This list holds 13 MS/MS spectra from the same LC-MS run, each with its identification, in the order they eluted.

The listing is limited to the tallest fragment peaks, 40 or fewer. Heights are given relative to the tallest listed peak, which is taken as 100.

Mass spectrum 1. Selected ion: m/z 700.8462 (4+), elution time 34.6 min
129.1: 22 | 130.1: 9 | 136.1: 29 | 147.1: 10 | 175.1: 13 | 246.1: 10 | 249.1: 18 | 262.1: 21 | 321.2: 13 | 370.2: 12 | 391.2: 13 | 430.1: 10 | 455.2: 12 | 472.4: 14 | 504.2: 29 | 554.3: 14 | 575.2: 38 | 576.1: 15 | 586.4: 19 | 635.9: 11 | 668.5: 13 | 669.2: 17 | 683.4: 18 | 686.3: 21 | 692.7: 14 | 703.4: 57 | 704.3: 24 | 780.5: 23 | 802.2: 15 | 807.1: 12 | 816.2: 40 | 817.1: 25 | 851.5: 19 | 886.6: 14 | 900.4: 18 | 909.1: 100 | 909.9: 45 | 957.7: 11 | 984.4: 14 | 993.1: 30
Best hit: LANVHQATSENHEQAADPAIQALESR, fairly high
Fragment matches: y1 (175.1) | y2 (262.1) | a4 (370.2) | y3 (391.2) | y4 (504.2) | y5 (575.2) | y5 13C (576.1) | y6-NH3 (686.3) | y6 (703.4) | y6 13C (704.3) | b14 2+ (780.5) | b15-H2O 2+ (807.1) | b15 2+ (816.2) | b16 2+ (851.5) | b17 2+ (909.1) | b18 2+ (957.7) | y9 (984.4) | b19 2+ (993.1)

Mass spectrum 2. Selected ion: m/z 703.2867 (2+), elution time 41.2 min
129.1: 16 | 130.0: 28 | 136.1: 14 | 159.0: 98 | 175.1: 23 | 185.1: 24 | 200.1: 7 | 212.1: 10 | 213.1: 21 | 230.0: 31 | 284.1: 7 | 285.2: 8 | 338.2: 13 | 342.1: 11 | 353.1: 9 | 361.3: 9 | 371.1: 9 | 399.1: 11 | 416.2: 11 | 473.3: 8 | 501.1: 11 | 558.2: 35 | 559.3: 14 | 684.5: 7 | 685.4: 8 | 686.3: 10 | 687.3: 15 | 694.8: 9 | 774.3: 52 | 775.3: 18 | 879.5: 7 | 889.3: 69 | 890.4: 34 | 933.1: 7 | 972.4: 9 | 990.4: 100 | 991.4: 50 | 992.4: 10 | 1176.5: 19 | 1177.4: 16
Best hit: DNWTDSEGYYR, high
Fragment matches: immonium Y (136.1) | immonium W (159.0) | y1 (175.1) | b2-H2O (212.1) | b2-NH3 (213.1) | b2 (230.0) | y2 (338.2) | b3-NH3 (399.1) | b3 (416.2) | y3 (501.1) | y4 (558.2) | y4 13C (559.3) | y5 (687.3) | y6 (774.3) | y6 13C (775.3) | y7 (889.3) | y7 13C (890.4) | y8-H2O (972.4) | y8 (990.4) | y8 13C (991.4) | y9 (1176.5) | y9 13C (1177.4)

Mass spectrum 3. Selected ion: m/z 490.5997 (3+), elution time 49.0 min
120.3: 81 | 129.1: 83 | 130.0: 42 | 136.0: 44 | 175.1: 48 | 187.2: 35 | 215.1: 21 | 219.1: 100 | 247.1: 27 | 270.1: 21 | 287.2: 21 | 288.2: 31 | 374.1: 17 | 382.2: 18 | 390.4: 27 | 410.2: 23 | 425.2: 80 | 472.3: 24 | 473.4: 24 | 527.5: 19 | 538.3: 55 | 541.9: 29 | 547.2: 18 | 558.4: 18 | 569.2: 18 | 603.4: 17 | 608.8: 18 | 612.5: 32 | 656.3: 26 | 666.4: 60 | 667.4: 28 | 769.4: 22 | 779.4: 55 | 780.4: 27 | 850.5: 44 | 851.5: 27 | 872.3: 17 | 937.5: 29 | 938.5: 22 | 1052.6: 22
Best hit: VFGNDSALQIHLR, high
Fragment matches: y1 (175.1) | a2 (219.1) | b2 (247.1) | y2-H2O or y4 2+ (270.1) | y2 (288.2) | y6 2+ (390.4) | y3 (425.2) | y4 (538.3) | y11-H2O 2+ (603.4) | y11 2+ (612.5) | y5 (666.4) | y5 13C (667.4) | y6 (779.4) | y6 13C (780.4) | y7 (850.5) | y7 13C (851.5) | y8 (937.5) | y8 13C (938.5) | y9 (1052.6)

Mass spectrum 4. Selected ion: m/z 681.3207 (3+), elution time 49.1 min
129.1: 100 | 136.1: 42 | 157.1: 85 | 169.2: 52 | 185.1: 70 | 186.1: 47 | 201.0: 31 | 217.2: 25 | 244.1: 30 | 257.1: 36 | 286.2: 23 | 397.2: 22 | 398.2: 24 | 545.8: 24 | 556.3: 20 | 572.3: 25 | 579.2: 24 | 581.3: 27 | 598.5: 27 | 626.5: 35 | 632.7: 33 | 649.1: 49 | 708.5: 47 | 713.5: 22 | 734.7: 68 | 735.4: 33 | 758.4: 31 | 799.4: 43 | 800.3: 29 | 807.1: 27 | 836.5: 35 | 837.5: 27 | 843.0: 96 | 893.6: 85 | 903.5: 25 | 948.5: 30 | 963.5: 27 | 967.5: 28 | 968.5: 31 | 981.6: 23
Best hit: AGQTSEGSEDLMKELYQR, high
Fragment matches: b2 (129.1) | immonium Y (136.1) | y1-H2O (157.1) | b3 (257.1) | y2-NH3 (286.2) | b6-H2O (556.3) | y4 (579.2) | y9 2+ (598.5) | y5 (708.5) | y12 2+ (734.7) | y13 2+ (799.4) | y6 (836.5) | y14 2+ (843.0) | y15 2+ (893.6) | y7 (967.5)

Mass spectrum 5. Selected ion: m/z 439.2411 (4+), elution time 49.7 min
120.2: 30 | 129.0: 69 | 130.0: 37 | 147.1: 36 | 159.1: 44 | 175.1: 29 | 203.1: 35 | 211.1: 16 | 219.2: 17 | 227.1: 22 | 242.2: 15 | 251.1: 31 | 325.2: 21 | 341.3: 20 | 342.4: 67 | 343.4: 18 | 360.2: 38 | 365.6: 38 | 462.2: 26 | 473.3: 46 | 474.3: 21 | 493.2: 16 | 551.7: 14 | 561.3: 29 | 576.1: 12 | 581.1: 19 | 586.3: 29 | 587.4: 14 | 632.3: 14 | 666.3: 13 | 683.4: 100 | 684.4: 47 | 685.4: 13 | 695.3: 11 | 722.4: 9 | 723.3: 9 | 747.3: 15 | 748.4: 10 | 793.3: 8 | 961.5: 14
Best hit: AEEHNIVFMPLIGKR, high
Fragment matches: immonium F (120.2) | y1 (175.1) | y6 2+ (342.4) | y3 (360.2) | b8-NH3 2+ or b8-H2O 2+ (462.2) | y4 (473.3) | b5 (581.1) | y5 (586.3) | b11-H2O 2+ (632.3) | a6 or y6-NH3 (666.3) | y6 (683.4) | y6 13C (684.4) | b7 (793.3) | y8 (961.5)

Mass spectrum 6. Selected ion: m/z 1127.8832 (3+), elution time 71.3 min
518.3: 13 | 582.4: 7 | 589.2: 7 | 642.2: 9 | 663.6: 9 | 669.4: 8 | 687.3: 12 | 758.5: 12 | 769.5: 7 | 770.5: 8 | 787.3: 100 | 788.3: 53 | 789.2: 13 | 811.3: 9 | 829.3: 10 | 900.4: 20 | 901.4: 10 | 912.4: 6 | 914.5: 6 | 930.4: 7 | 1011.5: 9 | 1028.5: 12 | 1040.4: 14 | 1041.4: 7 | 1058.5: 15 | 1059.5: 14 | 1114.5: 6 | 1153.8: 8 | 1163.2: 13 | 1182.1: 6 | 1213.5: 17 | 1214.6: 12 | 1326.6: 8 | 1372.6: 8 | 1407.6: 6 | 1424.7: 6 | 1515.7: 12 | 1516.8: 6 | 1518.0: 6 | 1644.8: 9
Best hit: DMTGPGGAAATGAPGIVGGTVGAGSSANAQLPTAGNAEK, fairly high
Fragment matches: y5 (518.3) | y6 (589.2) | b16 2+ (663.6) | b8-H2O (669.4) | b8 (687.3) | y16 2+ or b9 (758.5) | y8-H2O (769.5) | y8 (787.3) | y8 13C (788.3) | b10-H2O or b20-H2O 2+ (811.3) | b10 (829.3) | y9 (900.4) | y9 13C (901.4) | b11-H2O (912.4) | b11 (930.4) | y10-NH3 (1011.5) | y10 (1028.5) | b13-H2O or b26-H2O 2+ (1040.4) | b13 (1058.5) | y25 2+ (1114.5) | y26-H2O 2+ (1153.8) | y12 (1213.5) | y12 13C (1214.6) | b17-NH3 (1407.6) | b17 (1424.7) | y16 (1515.7) | y16 13C (1516.8)

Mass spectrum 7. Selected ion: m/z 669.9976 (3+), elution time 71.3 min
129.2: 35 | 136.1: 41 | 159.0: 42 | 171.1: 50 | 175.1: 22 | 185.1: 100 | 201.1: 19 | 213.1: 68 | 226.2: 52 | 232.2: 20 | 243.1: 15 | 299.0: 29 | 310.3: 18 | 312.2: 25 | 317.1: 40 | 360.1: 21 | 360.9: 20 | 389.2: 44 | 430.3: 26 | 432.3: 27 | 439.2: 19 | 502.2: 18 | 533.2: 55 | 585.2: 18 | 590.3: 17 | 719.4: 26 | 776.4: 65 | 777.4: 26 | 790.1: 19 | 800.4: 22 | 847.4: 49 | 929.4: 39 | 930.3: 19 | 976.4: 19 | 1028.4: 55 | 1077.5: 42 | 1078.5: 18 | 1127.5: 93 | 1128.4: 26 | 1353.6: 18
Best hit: STQIPQYLTEAGWTAEGR, high
Fragment matches: immonium Y (136.1) | immonium W (159.0) | b2-H2O (171.1) | y1 (175.1) | y2 (232.2) | b3 (317.1) | y6 2+ (360.1) | y7 2+ (389.2) | b4 (430.3) | y4 (432.3) | y5 (533.2) | y6 (719.4) | y7 (776.4) | y7 13C (777.4) | y14 2+ (790.1) | b7-H2O (800.4) | y8 (847.4) | y9 (976.4) | y10 (1077.5) | y10 13C (1078.5) | y12 (1353.6)

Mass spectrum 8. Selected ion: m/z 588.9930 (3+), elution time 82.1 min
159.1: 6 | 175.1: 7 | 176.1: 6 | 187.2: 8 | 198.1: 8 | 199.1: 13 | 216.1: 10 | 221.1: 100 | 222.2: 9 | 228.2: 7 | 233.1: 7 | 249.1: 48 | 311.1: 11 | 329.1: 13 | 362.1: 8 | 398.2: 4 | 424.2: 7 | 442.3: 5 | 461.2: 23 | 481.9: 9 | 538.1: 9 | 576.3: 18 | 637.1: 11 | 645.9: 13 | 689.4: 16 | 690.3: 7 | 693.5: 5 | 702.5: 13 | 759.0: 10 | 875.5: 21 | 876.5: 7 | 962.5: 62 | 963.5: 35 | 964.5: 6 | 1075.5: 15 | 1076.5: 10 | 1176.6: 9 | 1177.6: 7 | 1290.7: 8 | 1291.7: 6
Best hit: TFILNTISWLDTGKR, high
Fragment matches: immonium W (159.1) | y1 (175.1) | a2 (221.1) | b2 (249.1) | b3 (362.1) | y4 (461.2) | y8 2+ (481.9) | y5 (576.3) | y11 2+ (645.9) | y6 (689.4) | y12-H2O 2+ (693.5) | y12 2+ (702.5) | y13 2+ (759.0) | y7 (875.5) | y7 13C (876.5) | y8 (962.5) | y8 13C (963.5) | y9 (1075.5) | y10 (1176.6) | y10 13C (1177.6) | y11 (1290.7) | y11 13C (1291.7)

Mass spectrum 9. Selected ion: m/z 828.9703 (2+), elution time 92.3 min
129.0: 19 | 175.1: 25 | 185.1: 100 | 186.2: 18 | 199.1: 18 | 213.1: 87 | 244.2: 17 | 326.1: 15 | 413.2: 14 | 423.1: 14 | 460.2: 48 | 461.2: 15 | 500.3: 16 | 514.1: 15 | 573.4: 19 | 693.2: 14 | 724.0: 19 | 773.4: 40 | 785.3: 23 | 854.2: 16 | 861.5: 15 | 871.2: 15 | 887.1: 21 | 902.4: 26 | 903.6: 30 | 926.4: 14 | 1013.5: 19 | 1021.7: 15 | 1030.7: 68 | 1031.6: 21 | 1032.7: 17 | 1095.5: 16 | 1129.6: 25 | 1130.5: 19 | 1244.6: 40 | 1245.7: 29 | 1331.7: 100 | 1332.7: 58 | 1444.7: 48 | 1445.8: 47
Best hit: VILSDVQESLIWVR, high
Fragment matches: y1 (175.1) | a2 (185.1) | b2 (213.1) | b3 (326.1) | b4 (413.2) | y3 (460.2) | y3 13C (461.2) | a5 (500.3) | y4 (573.4) | y6 (773.4) | y7 (902.4) | y8-NH3 (1013.5) | y8 (1030.7) | y8 13C (1031.6) | y9 (1129.6) | y9 13C (1130.5) | y10 (1244.6) | y10 13C (1245.7) | y11 (1331.7) | y11 13C (1332.7) | y12 (1444.7) | y12 13C (1445.8)

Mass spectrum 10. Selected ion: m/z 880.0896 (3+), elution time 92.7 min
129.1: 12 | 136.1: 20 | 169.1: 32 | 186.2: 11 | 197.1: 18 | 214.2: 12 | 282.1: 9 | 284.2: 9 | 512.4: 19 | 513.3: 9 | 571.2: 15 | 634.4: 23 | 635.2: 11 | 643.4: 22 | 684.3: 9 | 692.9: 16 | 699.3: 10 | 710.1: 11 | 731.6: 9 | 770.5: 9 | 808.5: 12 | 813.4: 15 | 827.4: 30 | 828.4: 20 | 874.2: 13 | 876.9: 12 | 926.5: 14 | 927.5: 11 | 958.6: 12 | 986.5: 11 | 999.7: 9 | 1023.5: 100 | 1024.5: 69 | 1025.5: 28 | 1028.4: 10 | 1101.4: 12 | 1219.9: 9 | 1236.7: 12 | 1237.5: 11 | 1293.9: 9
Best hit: YGLM(+15.99)DNYLDTTVNVPVGAQGGYFK, fairly high
Fragment matches: y1-H2O (129.1) | immonium Y (136.1) | y10 2+ (512.4) | y5 (571.2) | b12-H2O 2+ (692.9) | y6 (699.3) | b6 or y14-H2O 2+ (710.1) | y7 (770.5) | b14 2+ (808.5) | y8 (827.4) | y8 13C (828.4) | precursor-H2O 3+ (874.2) | y9 (926.5) | b8 (986.5) | y10 (1023.5) | y10 13C (1024.5) | b9 (1101.4) | y12 (1236.7)

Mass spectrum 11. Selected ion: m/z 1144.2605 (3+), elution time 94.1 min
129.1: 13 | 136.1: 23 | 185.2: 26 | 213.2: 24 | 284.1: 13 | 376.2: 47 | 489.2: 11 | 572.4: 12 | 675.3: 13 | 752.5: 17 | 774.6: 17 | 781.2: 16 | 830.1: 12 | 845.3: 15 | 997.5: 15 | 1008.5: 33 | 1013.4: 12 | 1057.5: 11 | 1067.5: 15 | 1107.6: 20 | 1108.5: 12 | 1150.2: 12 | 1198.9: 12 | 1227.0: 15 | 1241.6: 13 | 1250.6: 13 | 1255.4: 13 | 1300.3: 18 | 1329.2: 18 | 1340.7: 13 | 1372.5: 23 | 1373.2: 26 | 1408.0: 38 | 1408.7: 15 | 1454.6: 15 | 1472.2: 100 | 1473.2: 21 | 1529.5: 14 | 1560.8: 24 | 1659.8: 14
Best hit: VLYLGAASGTTVSHVSDIVGPEGLVYAVEFSHR, high
Fragment matches: immonium Y (136.1) | a2 (185.2) | b2 (213.2) | b3 (376.2) | b4 (489.2) | y5 (675.3) | y13 2+ (752.5) | y6 (774.6) | y14 2+ (781.2) | b17 2+ (830.1) | y8 (1008.5) | b21 2+ or y30-H2O 3+ (1013.4) | y9 (1107.6) | y9 13C (1108.5) | y22 2+ (1198.9) | y24 2+ (1300.3) | y26 2+ (1372.5) | y27 2+ (1408.0) | y29 2+ (1472.2) | y14 (1560.8) | y15 (1659.8)

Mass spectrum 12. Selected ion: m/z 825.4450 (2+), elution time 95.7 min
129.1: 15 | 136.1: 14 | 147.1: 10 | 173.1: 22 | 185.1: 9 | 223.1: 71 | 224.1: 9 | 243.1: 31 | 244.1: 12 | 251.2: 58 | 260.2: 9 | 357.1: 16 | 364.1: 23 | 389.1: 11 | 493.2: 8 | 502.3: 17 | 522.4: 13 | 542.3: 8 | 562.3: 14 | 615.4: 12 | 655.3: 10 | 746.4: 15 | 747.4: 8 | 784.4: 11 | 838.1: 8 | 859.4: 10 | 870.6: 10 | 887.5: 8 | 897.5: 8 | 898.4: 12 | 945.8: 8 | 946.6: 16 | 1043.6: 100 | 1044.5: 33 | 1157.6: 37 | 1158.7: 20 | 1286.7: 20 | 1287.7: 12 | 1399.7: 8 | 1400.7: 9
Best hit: SYLENPSLMLLELK, high
Fragment matches: y1-H2O (129.1) | immonium Y (136.1) | y1 (147.1) | a2 (223.1) | y2-NH3 (243.1) | b2 (251.2) | y2 (260.2) | b3 (364.1) | y3 (389.1) | b4 (493.2) | y4 (502.3) | y9 2+ (522.4) | y5 (615.4) | y6 (746.4) | y6 13C (747.4) | y7 (859.4) | y8 (946.6) | y9 (1043.6) | y9 13C (1044.5) | y10 (1157.6) | y10 13C (1158.7) | y11 (1286.7) | y11 13C (1287.7) | y12 (1399.7)

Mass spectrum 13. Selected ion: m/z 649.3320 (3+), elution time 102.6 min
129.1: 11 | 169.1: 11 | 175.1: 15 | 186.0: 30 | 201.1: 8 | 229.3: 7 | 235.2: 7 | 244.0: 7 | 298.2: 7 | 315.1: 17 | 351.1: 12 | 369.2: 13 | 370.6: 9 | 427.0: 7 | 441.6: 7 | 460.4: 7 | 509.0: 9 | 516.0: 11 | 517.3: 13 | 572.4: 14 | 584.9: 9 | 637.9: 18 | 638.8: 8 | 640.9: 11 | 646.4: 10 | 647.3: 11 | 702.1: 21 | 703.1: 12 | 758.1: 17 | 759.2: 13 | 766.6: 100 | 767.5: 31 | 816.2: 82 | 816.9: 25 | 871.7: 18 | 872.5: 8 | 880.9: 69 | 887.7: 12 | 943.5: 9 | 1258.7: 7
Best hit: ANEVEQMIRDLEASIAR picked at isotope +1, fairly high
Fragment matches: b2-NH3 (169.1) | y1 (175.1) | b2 (186.0) | b3-NH3 (298.2) | b3 (315.1) | y9 2+ (516.0) | y5 (517.3) | y10 2+ (572.4) | b10-H2O 2+ (584.9) | y11 2+ (637.9) | y6 (646.4) | y12 2+ (702.1) | y13 2+ (766.6) | y14 2+ (816.2) | y15 2+ (880.9)

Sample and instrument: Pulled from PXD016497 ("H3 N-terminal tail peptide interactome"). Sample: Xenopus laevis. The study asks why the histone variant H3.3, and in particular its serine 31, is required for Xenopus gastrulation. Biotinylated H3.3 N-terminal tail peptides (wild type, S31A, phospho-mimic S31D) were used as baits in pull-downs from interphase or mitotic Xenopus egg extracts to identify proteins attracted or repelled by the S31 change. Recorded for this sample: material: egg extract; extract: biotinylated H3.3 N-terminal tail peptide pull-down, streptavidin beads. The proteins were cleaved with trypsin. These are HCD spectra acquired on Orbitrap Fusion. Fragment m/z values are accurate only to about 0.5.